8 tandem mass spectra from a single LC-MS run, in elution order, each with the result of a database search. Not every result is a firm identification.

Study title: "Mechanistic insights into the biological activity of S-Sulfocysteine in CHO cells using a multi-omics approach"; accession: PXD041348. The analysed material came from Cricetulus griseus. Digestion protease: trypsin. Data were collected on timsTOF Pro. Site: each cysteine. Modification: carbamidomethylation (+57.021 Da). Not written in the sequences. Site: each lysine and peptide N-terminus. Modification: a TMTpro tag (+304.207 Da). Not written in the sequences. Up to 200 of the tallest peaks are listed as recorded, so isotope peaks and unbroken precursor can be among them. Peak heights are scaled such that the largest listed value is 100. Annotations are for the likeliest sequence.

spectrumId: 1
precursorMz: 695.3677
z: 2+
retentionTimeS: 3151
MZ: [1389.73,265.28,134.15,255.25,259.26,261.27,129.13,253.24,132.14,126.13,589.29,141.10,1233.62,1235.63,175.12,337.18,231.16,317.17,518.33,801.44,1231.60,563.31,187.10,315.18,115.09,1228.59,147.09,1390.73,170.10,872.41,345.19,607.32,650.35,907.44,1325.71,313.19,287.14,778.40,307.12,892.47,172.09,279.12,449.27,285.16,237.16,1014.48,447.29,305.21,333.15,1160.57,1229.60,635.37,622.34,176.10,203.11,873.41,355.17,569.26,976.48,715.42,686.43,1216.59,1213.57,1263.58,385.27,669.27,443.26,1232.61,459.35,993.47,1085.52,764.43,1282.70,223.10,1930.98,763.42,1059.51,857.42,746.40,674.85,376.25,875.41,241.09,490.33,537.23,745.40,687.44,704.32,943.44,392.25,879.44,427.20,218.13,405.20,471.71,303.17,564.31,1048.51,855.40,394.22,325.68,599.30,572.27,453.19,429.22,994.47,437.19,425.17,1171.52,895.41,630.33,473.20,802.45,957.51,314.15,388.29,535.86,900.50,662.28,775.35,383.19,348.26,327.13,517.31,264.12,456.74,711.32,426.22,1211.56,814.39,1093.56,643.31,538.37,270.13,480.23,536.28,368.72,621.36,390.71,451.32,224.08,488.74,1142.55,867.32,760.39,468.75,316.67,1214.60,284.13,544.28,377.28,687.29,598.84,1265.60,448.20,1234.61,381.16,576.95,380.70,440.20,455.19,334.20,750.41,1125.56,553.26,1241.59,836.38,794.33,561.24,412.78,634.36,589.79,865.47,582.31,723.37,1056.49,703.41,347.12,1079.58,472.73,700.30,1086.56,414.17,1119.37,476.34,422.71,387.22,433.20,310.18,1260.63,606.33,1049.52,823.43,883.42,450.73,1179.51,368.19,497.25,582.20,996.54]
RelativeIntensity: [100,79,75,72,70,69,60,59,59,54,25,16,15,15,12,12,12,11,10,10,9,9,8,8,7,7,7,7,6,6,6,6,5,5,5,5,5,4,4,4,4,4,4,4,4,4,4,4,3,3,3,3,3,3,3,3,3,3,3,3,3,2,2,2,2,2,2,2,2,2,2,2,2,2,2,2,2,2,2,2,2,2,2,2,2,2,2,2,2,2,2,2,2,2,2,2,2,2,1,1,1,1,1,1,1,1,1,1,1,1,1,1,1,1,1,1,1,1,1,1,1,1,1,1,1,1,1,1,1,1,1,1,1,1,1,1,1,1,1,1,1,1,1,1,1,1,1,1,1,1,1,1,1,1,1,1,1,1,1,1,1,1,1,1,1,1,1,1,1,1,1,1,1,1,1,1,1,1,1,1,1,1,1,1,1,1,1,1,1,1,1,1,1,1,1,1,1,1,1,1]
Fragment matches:
precursor: 1389.73
tag reporter: 134.15
tag reporter: 129.13
tag reporter: 132.14
tag reporter: 126.13
y5: 589.29
y1: 175.12
b3: 518.33
b6: 801.44
precursor isotope: 1390.73
y8: 872.41
y2-NH3: 287.14
y10: 1014.48
b2: 447.29
y8 isotope: 873.41
b1: 376.25
a3: 490.33
y6: 704.32
y9: 943.44
y8-NH3: 855.40
y5-NH3: 572.27
y4-NH3: 473.20
b6 isotope: 802.45
b7: 900.50
y7: 775.35
a1: 348.26
y6-NH3: 687.29
b9: 1086.56
y3: 433.20
Leading candidate: AAAPADVGEER (90%)
Mass error: -0.9 ppm

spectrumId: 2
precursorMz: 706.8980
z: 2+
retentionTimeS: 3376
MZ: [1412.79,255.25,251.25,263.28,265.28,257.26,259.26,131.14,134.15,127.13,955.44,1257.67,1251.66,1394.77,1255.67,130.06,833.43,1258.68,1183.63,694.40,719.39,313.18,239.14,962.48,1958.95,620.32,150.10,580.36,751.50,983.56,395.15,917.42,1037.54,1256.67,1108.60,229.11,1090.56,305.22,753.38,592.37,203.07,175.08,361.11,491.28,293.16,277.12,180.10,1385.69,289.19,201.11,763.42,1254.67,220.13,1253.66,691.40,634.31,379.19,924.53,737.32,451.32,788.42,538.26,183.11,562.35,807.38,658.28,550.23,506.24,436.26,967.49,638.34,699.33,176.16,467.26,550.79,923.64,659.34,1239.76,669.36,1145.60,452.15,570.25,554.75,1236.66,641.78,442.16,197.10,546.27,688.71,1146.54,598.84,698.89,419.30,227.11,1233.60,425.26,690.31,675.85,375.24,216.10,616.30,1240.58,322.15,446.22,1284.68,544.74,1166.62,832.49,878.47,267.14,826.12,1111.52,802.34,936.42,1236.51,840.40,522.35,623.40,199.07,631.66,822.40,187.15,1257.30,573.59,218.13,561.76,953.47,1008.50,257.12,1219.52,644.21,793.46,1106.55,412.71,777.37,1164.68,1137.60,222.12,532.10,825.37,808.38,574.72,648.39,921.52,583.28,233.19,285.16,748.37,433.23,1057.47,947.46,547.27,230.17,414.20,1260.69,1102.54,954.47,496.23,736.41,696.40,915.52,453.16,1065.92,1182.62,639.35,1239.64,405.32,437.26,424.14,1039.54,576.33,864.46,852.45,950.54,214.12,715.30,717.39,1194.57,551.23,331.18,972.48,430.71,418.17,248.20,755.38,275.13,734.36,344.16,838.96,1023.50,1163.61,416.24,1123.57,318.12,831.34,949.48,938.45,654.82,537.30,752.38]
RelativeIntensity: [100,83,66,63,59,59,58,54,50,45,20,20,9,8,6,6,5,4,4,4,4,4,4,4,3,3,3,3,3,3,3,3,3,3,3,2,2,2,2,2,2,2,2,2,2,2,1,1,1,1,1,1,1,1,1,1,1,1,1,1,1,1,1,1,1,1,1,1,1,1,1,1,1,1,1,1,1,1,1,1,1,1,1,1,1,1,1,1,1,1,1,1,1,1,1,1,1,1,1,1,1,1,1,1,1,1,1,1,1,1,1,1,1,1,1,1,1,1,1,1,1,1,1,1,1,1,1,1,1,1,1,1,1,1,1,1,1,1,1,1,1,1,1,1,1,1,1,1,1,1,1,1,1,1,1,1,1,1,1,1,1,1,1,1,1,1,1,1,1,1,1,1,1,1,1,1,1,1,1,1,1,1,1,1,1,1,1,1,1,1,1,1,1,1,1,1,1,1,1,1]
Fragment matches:
precursor: 1412.79
tag reporter: 131.14
tag reporter: 134.15
tag reporter: 127.13
b5: 833.43
y3: 694.40
b4: 719.39
b6: 962.48
b3: 620.32
y2: 580.36
y6: 1037.54
b2: 491.28
y1: 451.32
y2-H2O: 562.35
y4: 793.46
Leading candidate: ADEVNEK (90%)
Mass error: +0.7 ppm

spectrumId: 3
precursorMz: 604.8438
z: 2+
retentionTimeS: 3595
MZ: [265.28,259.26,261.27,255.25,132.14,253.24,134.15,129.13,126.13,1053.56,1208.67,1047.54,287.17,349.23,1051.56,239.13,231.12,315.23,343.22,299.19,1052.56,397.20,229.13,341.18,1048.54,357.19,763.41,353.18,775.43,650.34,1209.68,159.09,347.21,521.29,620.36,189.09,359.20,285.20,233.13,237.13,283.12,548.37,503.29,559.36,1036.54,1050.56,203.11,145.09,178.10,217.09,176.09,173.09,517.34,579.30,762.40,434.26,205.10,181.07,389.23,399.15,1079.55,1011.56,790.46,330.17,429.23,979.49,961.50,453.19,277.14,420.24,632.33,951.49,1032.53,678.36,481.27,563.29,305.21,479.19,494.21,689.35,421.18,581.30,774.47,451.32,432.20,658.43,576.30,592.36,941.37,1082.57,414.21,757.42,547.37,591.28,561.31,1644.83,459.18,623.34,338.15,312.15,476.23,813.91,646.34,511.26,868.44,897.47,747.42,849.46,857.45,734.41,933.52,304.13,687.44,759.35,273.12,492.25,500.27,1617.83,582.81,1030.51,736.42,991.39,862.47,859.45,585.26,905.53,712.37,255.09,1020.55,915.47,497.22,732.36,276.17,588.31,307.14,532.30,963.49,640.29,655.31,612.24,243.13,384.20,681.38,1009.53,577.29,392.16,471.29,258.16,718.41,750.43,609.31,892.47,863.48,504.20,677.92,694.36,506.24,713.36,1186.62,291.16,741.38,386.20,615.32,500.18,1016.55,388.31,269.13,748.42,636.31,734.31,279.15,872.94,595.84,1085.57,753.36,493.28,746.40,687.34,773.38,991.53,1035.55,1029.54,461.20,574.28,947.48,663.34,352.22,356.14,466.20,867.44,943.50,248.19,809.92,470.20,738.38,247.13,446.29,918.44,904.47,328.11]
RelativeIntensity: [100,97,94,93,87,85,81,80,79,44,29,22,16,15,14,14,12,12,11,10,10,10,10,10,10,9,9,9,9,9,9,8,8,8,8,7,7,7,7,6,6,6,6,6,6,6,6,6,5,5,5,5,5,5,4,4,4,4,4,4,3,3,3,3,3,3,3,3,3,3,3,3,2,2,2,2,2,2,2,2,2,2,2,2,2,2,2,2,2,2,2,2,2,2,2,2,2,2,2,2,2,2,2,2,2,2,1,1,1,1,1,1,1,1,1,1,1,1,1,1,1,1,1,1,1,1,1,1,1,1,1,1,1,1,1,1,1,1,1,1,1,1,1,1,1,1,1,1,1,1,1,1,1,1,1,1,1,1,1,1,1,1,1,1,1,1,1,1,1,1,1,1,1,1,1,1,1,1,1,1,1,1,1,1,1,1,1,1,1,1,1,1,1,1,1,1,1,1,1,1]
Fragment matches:
tag reporter: 132.14
tag reporter: 134.15
tag reporter: 129.13
tag reporter: 126.13
b4: 763.41
y7: 775.43
b3: 650.34
y3: 347.21
b2: 521.29
y5: 559.36
b1: 434.26
b3-H2O: 632.33
y7-H2O: 757.42
b6: 933.52
b5: 862.47
a6: 905.53
y2: 276.17
y2-H2O: 258.16
b5 isotope: 863.48
b7-H2O: 1016.55
precursor-H2O 2+: 595.84
Leading candidate: ESELVATR (90%)
Mass error: -0.2 ppm

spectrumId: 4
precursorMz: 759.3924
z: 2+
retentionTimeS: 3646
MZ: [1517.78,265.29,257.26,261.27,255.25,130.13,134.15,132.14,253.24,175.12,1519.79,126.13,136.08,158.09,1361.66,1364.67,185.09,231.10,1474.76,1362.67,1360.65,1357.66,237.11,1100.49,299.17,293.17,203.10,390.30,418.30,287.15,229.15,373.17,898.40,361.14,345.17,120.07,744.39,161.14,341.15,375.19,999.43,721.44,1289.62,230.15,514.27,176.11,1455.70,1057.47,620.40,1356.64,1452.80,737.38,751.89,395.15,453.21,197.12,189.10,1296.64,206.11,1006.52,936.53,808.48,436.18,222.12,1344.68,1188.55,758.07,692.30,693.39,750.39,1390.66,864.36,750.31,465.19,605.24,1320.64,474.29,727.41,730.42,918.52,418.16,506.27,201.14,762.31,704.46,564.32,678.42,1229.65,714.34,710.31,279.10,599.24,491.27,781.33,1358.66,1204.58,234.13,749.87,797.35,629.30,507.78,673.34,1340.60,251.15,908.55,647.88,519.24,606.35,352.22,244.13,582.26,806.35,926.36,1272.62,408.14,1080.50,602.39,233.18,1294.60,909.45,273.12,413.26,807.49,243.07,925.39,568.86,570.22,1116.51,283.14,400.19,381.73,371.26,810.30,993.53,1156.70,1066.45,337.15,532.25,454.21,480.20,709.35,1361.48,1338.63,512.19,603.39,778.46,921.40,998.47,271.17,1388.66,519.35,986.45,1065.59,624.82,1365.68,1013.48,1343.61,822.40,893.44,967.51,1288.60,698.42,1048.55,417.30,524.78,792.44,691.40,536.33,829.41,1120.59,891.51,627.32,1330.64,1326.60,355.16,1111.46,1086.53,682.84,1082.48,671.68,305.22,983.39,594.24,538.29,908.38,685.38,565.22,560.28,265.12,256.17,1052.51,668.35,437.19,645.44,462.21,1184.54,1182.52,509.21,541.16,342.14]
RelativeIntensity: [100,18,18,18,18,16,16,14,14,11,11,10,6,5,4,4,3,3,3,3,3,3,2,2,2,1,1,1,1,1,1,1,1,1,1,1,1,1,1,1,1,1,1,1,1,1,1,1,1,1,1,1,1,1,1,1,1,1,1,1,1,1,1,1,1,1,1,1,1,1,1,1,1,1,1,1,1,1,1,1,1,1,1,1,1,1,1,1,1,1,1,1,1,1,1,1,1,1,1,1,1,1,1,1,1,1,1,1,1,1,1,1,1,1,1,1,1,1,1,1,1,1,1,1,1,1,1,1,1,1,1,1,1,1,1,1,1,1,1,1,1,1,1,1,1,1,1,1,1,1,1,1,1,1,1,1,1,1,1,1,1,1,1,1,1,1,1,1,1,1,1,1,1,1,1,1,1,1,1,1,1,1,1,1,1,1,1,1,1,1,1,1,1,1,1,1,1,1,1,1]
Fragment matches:
precursor: 1517.78
tag reporter: 130.13
tag reporter: 134.15
tag reporter: 132.14
y1: 175.12
tag reporter: 126.13
Imm-Y: 136.08
y9: 1100.49
a1: 390.30
b1: 418.30
y7: 898.40
y8: 999.43
b4: 721.44
b3: 620.40
y3: 453.21
b6: 936.53
b5: 808.48
y3-NH3: 436.18
y5-H2O: 692.30
precursor-H2O 2+: 750.39
b6-H2O: 918.52
y5: 710.31
y6: 797.35
y4: 582.26
b3-H2O: 602.39
y2-NH3: 273.12
y3 isotope: 454.21
b3-H2O isotope: 603.39
b2: 519.35
b7: 1065.59
b7-NH3: 1048.55
y9-H2O: 1082.48
cleaved tag: 305.22
y4-NH3: 565.22
Leading candidate: ITTTSQEYDR (90%)
Mass error: +0.6 ppm

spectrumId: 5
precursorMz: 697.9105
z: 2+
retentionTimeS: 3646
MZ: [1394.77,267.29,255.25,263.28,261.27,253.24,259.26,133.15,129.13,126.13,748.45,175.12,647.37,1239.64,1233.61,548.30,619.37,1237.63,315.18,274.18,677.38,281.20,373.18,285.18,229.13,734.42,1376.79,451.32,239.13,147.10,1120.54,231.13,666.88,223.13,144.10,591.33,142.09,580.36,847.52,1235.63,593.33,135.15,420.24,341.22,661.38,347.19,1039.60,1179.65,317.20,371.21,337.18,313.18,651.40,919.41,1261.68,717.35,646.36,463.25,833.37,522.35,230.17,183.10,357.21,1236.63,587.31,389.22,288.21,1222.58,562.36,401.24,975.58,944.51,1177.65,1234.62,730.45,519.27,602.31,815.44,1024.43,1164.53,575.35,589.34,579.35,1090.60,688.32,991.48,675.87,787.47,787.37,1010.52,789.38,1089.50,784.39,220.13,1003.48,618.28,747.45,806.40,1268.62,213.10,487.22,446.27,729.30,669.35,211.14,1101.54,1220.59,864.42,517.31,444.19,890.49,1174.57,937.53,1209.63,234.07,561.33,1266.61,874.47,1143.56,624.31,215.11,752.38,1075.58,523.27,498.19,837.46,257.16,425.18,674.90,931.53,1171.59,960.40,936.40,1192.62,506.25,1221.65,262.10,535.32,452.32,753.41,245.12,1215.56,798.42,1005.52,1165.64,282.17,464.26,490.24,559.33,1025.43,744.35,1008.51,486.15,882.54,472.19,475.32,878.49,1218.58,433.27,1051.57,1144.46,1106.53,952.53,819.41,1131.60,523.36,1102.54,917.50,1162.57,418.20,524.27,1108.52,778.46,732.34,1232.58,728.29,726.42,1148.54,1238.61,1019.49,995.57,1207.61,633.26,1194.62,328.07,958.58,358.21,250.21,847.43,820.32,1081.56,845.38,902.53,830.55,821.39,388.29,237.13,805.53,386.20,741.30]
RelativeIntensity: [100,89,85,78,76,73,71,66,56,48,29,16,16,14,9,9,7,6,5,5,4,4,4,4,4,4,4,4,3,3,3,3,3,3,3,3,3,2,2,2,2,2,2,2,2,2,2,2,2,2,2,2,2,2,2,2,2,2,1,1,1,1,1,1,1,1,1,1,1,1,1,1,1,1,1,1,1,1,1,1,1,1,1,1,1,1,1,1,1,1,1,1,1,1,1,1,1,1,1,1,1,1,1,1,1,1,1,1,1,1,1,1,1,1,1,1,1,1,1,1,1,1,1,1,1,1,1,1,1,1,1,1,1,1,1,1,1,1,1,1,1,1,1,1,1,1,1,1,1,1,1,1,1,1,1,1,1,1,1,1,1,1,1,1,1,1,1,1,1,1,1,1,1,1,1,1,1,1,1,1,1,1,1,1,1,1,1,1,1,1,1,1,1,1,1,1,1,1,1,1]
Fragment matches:
tag reporter: 133.15
tag reporter: 129.13
tag reporter: 126.13
y4: 748.45
b3: 647.37
b2: 548.30
a3: 619.37
y1: 451.32
y2: 580.36
y5: 847.52
tag reporter: 135.15
b1: 420.24
y3: 651.40
y2-H2O: 562.36
y6: 975.58
b6: 944.51
y4-H2O: 730.45
y1 isotope: 452.32
Leading candidate: DQVPAEK (90%)
Mass error: +0.2 ppm

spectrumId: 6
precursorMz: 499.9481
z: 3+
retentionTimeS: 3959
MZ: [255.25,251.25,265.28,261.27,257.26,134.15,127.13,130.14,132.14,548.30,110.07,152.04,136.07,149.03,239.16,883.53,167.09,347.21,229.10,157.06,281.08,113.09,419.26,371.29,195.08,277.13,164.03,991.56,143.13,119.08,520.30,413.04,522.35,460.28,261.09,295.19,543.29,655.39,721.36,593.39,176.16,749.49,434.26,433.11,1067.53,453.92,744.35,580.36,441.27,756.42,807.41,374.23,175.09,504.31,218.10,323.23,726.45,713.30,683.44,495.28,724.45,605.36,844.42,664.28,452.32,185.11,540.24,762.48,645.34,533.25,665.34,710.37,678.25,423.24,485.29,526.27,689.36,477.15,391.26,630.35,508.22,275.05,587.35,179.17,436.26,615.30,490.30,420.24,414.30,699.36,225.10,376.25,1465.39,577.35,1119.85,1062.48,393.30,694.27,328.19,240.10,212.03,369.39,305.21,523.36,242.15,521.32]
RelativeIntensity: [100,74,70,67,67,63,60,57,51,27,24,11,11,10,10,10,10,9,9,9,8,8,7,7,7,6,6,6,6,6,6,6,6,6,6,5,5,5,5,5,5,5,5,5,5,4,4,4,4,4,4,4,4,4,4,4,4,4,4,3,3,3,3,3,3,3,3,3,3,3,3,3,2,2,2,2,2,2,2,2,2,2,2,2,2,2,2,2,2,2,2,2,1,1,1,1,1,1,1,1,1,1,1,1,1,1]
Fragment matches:
tag reporter: 134.15
tag reporter: 127.13
tag reporter: 130.14
tag reporter: 132.14
b2: 548.30
b1: 419.26
a2: 520.30
y2: 522.35
y3: 593.39
y4: 724.45
b3: 645.34
a1: 391.26
cleaved tag: 305.21
Leading candidate: NEPEMAAK (90%)
Mass error: +4.7 ppm

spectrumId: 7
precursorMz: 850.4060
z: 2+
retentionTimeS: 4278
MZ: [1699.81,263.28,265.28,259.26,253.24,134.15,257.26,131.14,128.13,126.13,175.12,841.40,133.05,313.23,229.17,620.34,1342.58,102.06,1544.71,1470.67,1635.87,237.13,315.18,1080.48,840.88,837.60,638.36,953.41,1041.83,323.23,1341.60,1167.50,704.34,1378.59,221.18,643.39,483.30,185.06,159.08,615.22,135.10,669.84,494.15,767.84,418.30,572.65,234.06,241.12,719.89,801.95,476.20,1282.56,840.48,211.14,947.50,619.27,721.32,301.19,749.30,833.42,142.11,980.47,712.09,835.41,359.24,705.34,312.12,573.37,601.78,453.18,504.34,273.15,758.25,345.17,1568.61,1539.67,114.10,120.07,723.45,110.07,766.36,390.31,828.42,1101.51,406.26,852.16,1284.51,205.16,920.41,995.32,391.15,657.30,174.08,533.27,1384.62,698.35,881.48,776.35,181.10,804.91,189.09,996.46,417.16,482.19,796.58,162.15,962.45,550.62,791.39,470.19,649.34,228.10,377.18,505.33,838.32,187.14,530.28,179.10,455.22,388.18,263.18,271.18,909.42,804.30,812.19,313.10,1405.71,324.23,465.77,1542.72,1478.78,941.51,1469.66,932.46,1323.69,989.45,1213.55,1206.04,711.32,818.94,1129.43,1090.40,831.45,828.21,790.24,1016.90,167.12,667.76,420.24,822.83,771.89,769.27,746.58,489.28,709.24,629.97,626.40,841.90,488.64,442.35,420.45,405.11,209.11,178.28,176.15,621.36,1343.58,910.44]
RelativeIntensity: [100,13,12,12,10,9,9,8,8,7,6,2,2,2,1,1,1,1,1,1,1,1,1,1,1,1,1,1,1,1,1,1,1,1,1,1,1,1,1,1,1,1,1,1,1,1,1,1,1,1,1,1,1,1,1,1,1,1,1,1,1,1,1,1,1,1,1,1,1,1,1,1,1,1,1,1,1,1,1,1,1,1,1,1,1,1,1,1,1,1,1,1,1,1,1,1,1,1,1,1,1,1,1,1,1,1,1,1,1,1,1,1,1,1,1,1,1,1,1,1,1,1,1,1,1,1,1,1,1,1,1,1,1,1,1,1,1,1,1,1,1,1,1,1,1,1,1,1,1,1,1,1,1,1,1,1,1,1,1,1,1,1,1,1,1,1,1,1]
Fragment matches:
precursor: 1699.81
tag reporter: 134.15
tag reporter: 131.14
tag reporter: 128.13
tag reporter: 126.13
y1: 175.12
precursor-H2O 2+: 841.40
Imm-E: 102.06
y9: 1080.48
b9: 1341.60
b1: 418.30
y3: 359.24
y8: 920.41
b6: 996.46
y7: 791.39
b2: 505.33
y2-NH3: 271.18
b5: 909.42
precursor-H2O 2+ isotope: 841.90
Leading candidate: LSDCESSEEAIR (60%)

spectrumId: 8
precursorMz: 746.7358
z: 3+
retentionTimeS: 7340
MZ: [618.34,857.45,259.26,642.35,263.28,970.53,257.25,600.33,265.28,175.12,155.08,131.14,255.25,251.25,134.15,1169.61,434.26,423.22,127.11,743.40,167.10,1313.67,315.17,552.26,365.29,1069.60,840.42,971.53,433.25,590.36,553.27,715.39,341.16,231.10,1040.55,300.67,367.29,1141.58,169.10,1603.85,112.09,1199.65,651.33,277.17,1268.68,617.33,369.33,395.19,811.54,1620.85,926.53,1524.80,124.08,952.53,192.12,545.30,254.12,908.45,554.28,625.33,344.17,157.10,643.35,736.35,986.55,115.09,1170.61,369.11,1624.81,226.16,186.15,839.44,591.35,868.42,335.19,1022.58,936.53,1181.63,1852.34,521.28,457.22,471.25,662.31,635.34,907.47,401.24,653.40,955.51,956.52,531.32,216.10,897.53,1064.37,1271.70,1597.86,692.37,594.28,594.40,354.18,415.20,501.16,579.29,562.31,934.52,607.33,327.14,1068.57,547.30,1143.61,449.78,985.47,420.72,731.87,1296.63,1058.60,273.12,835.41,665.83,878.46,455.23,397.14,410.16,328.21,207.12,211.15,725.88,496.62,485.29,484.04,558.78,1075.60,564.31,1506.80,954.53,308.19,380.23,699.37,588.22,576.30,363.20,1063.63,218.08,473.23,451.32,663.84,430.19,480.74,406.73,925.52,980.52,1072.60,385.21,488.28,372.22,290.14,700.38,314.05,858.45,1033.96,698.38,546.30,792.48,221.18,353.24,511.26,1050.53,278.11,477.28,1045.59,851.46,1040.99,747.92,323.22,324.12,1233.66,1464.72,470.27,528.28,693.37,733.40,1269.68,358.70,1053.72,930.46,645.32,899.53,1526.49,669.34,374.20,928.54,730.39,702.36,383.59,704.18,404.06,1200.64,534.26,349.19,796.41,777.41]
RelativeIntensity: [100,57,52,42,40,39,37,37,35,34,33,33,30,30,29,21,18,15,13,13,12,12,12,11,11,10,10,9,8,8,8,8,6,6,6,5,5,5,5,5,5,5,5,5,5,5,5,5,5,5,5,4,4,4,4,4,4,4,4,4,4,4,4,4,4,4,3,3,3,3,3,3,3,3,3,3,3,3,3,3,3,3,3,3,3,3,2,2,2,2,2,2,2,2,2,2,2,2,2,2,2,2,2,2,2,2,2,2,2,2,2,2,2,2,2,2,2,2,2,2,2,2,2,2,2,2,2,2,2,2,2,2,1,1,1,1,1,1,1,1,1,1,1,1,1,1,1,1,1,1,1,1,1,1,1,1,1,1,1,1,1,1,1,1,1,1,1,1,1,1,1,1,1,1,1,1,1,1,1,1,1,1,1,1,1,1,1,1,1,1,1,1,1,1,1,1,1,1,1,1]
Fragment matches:
b3: 618.34
y8: 857.45
y6: 642.35
y9: 970.53
b3-H2O: 600.33
y1: 175.12
internal-PG: 155.08
tag reporter: 131.14
tag reporter: 134.15
b8: 1169.61
b1: 434.26
internal-PPID: 423.22
y7: 743.40
y12: 1313.67
internal-PPIDE: 552.26
y10: 1069.60
y8-NH3: 840.42
y9 isotope: 971.53
internal-PPIDE isotope: 553.27
b4: 715.39
b7: 1040.55
y15-NH3: 1603.85
internal-PPIDEV: 651.33
b9: 1268.68
y15: 1620.85
y9-H2O: 952.53
y5: 545.30
internal-PIDEV: 554.28
y6-NH3: 625.33
y6 isotope: 643.35
b8 isotope: 1170.61
y8-H2O: 839.44
y11-NH3: 1181.63
y4-NH3: 471.25
b2: 531.32
a6: 897.53
y8-NH3 2+: 420.72
y12-NH3: 1296.63
y2-NH3: 273.12
internal-PI: 211.15
y14-NH3: 1506.80
internal-PPI: 308.19
y7-H2O 2+: 363.20
b6: 925.52
y4: 488.28
y2: 290.14
y8 isotope: 858.45
y5 isotope: 546.30
y4-H2O: 470.27
y5-NH3: 528.28
b9 isotope: 1269.68
Leading candidate: EPSPPIDEVINTPGVVDR (99%)
Mass error: -0.4 ppm